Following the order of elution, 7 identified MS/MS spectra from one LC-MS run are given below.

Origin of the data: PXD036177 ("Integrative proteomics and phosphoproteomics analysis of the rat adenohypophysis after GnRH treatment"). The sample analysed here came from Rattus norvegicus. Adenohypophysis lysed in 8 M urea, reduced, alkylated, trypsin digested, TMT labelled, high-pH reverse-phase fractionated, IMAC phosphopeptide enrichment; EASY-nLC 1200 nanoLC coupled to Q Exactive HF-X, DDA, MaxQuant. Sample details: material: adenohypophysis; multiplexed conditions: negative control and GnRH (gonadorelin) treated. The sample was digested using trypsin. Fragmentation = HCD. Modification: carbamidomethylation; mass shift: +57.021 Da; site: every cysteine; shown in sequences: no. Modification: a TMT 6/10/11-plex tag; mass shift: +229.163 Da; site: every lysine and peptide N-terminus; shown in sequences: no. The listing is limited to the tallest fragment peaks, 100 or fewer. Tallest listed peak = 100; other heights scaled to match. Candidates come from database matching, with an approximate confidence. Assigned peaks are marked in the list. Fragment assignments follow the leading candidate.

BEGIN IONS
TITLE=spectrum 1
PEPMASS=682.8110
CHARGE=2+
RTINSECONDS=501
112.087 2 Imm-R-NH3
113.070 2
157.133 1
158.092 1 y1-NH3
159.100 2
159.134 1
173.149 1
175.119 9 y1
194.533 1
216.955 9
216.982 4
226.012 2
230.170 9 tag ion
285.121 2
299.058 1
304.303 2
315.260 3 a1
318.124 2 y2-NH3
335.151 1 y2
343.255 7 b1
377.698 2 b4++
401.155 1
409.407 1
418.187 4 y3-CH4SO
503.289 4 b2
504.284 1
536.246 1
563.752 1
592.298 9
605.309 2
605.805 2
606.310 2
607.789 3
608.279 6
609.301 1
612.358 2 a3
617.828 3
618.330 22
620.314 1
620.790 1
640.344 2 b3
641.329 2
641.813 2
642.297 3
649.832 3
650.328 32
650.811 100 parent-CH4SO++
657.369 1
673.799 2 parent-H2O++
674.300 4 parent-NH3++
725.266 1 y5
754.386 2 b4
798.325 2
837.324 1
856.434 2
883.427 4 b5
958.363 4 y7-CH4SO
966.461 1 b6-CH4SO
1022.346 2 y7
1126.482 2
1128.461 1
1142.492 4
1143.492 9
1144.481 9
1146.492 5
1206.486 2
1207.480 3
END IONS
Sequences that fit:
- LCHNEM(ox)CR: 90%

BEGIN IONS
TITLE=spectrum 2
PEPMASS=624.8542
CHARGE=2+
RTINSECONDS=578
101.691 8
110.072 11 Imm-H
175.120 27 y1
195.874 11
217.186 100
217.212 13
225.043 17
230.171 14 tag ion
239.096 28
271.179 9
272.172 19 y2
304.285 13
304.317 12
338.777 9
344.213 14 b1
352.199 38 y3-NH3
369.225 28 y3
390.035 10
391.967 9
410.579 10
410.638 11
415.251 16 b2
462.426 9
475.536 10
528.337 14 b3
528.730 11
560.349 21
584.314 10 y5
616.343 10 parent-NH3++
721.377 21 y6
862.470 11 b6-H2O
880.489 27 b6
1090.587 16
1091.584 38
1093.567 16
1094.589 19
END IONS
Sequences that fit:
- NALHSQPPR: 99%

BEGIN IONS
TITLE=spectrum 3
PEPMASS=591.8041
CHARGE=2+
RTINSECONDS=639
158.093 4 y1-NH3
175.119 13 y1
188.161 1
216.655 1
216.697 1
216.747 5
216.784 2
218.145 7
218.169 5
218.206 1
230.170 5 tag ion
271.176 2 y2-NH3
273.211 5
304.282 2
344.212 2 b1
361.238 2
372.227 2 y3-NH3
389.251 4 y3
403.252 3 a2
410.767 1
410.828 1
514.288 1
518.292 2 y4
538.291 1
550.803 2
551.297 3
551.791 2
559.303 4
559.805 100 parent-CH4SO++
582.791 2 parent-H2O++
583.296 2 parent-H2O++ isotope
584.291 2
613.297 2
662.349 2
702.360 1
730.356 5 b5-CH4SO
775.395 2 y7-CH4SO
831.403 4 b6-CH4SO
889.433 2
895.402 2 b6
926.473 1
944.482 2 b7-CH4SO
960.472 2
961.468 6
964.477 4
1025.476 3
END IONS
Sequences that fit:
- NSM(ox)SETLR: 99%

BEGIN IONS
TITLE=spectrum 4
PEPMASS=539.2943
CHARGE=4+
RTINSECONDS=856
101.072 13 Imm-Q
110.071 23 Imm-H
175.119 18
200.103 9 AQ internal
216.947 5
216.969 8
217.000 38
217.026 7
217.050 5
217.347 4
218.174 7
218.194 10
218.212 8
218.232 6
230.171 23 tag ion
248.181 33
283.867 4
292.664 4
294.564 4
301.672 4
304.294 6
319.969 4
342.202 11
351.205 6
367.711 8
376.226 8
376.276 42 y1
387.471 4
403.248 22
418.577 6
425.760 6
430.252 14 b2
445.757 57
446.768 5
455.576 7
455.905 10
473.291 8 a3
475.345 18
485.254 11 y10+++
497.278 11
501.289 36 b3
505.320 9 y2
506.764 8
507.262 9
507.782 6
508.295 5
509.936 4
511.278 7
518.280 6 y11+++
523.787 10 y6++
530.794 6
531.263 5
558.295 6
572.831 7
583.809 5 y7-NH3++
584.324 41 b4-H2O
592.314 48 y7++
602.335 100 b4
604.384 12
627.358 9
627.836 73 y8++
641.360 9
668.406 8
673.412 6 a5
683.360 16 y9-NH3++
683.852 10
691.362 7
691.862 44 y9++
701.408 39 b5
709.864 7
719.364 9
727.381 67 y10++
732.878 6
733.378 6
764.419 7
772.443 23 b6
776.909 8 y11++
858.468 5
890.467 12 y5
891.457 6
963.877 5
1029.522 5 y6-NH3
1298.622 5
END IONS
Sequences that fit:
- EAATVAQAHRPCQEK: 99%

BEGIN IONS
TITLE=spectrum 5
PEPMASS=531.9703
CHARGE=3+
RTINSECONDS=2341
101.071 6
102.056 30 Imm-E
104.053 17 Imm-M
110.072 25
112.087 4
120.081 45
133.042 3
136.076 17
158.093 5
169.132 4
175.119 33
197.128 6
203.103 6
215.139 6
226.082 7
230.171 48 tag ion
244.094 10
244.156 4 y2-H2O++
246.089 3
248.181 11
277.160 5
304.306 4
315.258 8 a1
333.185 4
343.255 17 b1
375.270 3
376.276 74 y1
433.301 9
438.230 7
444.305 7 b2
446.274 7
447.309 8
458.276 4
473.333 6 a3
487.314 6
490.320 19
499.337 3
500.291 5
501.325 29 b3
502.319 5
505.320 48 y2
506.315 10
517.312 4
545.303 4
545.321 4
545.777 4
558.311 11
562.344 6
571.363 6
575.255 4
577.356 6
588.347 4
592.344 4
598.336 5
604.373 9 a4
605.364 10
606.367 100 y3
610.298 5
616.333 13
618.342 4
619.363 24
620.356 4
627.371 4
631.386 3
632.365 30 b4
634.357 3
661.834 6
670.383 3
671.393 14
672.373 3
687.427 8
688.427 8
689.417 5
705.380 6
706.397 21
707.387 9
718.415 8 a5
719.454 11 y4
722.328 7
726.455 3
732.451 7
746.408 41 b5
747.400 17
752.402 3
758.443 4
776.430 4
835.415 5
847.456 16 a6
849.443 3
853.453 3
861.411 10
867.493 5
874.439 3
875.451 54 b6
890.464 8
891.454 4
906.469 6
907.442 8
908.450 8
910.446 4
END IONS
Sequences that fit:
- LTGMNEITEK: 99%

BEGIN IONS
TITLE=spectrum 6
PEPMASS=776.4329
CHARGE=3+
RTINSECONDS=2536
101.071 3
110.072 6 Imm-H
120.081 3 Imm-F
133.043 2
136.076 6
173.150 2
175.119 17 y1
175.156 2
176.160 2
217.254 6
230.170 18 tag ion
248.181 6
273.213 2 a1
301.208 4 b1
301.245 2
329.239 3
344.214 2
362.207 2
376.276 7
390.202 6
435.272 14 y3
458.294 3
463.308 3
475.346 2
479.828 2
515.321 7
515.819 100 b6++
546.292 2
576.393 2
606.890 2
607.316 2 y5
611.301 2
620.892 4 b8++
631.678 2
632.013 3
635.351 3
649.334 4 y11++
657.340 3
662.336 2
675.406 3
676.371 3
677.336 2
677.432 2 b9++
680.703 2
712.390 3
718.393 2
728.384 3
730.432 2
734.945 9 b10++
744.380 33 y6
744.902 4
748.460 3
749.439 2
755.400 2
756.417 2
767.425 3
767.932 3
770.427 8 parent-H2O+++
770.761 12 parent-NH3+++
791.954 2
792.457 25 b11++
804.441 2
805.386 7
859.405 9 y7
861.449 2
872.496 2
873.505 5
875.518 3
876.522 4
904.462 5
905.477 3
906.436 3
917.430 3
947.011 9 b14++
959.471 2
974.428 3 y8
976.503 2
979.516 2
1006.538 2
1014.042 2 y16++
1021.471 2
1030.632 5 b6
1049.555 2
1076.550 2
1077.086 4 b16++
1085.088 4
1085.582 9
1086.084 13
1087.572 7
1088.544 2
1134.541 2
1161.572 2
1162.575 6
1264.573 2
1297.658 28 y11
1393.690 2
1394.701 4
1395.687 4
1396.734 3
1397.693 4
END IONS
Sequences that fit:
- AGSLKDPLLDDHGDFIR: 99%

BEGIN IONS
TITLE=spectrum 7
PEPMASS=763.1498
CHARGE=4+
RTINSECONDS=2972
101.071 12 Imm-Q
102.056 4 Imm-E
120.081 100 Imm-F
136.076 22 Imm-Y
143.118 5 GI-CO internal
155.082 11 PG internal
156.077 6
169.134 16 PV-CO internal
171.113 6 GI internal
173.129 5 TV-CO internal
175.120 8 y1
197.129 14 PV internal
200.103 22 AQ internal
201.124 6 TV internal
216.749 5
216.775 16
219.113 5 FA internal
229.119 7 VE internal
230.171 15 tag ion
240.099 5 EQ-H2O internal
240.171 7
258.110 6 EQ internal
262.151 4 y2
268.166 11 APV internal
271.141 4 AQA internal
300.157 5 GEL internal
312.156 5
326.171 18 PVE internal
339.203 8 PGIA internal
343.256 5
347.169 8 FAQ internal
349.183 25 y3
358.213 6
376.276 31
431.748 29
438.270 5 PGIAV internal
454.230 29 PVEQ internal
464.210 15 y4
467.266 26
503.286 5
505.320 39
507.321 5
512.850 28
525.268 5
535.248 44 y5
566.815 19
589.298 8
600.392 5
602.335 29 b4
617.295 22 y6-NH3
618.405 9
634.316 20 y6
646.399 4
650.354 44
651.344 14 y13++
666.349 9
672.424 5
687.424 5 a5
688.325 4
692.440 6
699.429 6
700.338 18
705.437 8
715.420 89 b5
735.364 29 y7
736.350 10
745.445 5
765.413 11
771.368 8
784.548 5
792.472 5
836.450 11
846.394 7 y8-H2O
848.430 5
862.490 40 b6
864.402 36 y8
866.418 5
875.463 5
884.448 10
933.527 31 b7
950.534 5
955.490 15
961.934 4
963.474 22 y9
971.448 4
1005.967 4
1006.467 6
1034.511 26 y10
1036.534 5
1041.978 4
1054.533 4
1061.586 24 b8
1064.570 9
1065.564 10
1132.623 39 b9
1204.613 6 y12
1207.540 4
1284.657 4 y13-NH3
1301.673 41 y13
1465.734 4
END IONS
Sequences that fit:
- VSGELFAQAPVEQYPGIAVETVADSSR: 99%